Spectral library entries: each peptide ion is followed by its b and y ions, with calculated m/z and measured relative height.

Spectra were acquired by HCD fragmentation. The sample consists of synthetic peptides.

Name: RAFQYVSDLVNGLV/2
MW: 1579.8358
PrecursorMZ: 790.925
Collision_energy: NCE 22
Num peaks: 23
118.086 1 y1
231.170 4 y2
288.192 3 y3
402.235 6 y4
484.235 2 b8^2+
501.303 2 y5
503.272 3 b4
540.777 8 b9^2+
590.311 15 b10^2+
614.387 1 y6
647.333 7 b11^2+
666.336 3 b5
675.844 100 b12^2+
732.386 19 b13^2+
765.404 13 b6
816.446 3 y8
852.436 2 b7
967.463 5 b8
1078.578 1 y10
1080.547 10 b9
1179.616 21 b10
1293.659 7 b11
1350.680 12 b12

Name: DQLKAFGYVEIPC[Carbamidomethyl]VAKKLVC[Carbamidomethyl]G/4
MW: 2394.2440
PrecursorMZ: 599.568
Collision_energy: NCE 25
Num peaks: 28
236.070 3 y2
244.093 11 b2
357.177 3 b3
377.872 3 y10^3+
380.703 2 b7^2+
462.235 11 b8^2+
491.604 18 y13^3+
511.769 7 b9^2+
545.958 5 y14^3+
556.309 3 b5
566.304 53 y10^2+
576.290 4 b10^2+
622.846 26 y11^2+
632.832 2 b11^2+
680.365 10 y18^3+
687.368 100 y12^2+
703.377 5 b6
718.060 34 y19^3+
736.902 44 y13^2+
760.399 16 b7
775.449 1 y7
818.433 5 y14^2+
846.944 4 y15^2+
923.462 27 b8
955.997 1 y17^2+
1022.531 3 b9
1131.601 2 y10
1151.573 3 b10

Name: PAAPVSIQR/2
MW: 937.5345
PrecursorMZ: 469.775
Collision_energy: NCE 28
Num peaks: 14
169.097 46 b2
175.119 4 y1
240.134 41 b3
303.178 1 y2
337.187 2 b4
350.211 21 y6^2+
385.730 9 y7^2+
416.262 2 y3
436.255 1 b5
503.294 13 y4
602.362 10 y5
699.415 100 y6
770.452 41 y7
841.489 26 y8

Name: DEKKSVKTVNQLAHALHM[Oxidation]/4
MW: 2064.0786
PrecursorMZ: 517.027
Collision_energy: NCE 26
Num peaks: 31
166.053 100 y1
245.077 19 b2
303.112 14 y2
312.650 40 y5^2+
348.168 12 y6^2+
408.235 69 b7^2+
416.196 11 y3
419.898 18 b11^3+
457.593 9 b12^3+
458.759 9 b8^2+
460.247 22 y12^3+
481.272 10 b13^3+
487.233 24 y4
522.280 26 y14^3+
525.761 36 y9^2+
526.958 33 b14^3+
550.637 14 b15^3+
564.979 38 y15^3+
565.314 30 b10^2+
575.295 34 y10^2+
588.332 20 b16^3+
607.677 77 y16^3+
624.292 45 y5
625.819 60 y11^2+
629.344 52 b11^2+
634.018 84 b17^3+
685.886 22 b12^2+
689.867 16 y12^2+
695.329 28 y6
721.404 29 b13^2+
881.994 16 b16^2+